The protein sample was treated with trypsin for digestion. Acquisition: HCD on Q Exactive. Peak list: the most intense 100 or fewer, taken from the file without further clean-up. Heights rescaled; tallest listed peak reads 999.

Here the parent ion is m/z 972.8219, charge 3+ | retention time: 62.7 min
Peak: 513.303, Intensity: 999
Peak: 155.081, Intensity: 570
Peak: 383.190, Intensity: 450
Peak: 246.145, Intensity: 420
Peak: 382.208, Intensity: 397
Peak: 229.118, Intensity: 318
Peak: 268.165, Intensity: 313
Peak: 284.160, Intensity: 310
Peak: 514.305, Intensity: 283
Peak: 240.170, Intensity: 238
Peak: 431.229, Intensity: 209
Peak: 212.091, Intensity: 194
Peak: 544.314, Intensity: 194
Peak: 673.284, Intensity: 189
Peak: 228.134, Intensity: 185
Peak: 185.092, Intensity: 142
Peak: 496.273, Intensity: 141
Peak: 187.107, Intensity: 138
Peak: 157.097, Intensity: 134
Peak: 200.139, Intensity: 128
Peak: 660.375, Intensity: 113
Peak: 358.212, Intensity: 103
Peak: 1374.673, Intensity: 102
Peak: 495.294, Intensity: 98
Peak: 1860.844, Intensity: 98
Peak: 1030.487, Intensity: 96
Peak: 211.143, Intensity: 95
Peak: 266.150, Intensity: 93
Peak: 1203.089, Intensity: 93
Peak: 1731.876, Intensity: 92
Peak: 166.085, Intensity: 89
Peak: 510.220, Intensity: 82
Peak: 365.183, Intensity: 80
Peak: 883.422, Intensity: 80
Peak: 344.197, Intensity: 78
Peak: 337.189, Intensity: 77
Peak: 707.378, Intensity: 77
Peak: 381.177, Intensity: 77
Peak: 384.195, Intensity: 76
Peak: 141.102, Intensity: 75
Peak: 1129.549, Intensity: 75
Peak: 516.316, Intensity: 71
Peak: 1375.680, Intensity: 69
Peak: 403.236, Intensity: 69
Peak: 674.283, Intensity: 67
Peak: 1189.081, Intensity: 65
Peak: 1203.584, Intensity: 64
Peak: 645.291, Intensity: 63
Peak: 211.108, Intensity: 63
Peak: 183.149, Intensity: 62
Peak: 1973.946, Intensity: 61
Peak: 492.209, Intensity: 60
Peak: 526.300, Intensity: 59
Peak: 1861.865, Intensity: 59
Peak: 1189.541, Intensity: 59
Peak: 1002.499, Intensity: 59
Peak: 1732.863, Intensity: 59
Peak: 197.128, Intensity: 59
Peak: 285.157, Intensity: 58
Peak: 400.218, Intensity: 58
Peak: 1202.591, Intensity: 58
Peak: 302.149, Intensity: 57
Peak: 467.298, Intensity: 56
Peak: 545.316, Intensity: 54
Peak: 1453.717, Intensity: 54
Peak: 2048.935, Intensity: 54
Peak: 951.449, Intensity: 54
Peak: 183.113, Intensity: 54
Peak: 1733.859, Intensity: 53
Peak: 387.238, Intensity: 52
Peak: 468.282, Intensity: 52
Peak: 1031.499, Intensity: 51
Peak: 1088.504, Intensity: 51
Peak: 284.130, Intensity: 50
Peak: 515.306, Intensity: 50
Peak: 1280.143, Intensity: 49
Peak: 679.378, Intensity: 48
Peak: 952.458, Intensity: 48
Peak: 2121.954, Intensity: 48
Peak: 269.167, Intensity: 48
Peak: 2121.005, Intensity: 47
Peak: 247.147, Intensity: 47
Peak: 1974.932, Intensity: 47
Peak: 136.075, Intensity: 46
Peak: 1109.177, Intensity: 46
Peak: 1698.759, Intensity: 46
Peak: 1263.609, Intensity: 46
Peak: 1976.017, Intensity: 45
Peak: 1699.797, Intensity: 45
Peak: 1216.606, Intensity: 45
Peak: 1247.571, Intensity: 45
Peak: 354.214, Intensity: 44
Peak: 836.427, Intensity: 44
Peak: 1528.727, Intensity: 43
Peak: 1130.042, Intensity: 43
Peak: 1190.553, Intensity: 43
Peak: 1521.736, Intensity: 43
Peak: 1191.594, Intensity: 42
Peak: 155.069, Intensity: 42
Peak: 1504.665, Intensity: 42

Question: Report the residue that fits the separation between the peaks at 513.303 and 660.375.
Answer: The observed gap, 147.072, agrees with the residue mass of phenylalanine (F), 147.068.

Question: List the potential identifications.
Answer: SPVFLYEDHTGKPGPEEYPLFPGINL
P(correct): 0.99

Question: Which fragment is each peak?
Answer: 246.145 is y2 | 513.303 is y5 | 660.375 is y6 | 185.092 is b2 | 284.160 is b3 | 431.229 is b4 | 544.314 is b5 | 707.378 is b6 | 836.427 is b7 | 951.449 is b8 | 1088.504 is b9 | 1189.541 is b10 | 1374.673 is b12 | 1528.727 is b14 | 1202.591 is b21^2 | 228.134 is y2-18 | 229.118 is y2-17 | 496.273 is y5-17 | 266.150 is b3-18 | 526.300 is b5-18 | 1453.717 is b13-18 | 157.097 is a2 | 403.236 is a4 | 516.316 is a5 | 679.378 is a6 | 268.165 is PGI internal | 285.157 is GIN internal | 302.149 is FPG internal | 344.197 is PVF internal | 358.212 is PLF internal | 381.177 is PGPE internal | 382.208 is PGIN internal | 510.220 is PGPEE internal | 673.284 is PGPEEY internal | 136.075 is imm(Y) | 247.147 is y2 isotope | 269.167 is PGI internal isotope | 514.305 is y5 isotope | 515.306 is y5 2nd isotope | 545.316 is b5 isotope | 674.283 is PGPEEY internal isotope | 952.458 is b8 isotope | 1190.553 is b10 isotope | 1203.089 is b21^2 isotope | 1203.584 is b21^2 2nd isotope | 1375.680 is b12 isotope

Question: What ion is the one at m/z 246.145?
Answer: The annotation at m/z 246.145 is y2, which stands for the last 2 residues (NL), charge 1+.

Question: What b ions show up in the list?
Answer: b2, b3, b4, b5, b6, b7, b8, b9, b10, b12, b14 and b21.

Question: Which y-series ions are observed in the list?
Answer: y2, y5 and y6.